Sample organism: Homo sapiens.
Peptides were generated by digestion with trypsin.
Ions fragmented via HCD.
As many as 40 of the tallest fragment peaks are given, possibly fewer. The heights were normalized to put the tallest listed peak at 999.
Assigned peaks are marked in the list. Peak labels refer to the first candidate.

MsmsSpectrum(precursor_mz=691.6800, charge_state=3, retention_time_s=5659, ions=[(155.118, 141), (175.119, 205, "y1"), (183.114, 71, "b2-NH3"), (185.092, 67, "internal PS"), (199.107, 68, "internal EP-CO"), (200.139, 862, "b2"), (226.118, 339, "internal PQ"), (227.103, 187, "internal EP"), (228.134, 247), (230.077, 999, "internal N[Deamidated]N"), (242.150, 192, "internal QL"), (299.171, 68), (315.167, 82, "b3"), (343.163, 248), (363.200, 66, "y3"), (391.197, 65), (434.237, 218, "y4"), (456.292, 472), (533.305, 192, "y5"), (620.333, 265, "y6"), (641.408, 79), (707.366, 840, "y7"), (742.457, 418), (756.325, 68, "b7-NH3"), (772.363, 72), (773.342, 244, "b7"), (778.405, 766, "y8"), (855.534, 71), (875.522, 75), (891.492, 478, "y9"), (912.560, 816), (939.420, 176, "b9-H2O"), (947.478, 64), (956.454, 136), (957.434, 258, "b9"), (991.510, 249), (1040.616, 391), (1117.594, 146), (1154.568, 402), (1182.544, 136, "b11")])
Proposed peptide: KAN[Deamidated]NSQEPSPQLASSVASTR
Confidence: 70%
Other contenders: KANN[Deamidated]SQEPSPQLASSVASTR (15%); KANNSQ[Deamidated]EPSPQLASSVASTR (10%)
From protein: PDZ and LIM domain protein 5 (PDLIM5, Q96HC4)
Observed mass: 2072.018 Da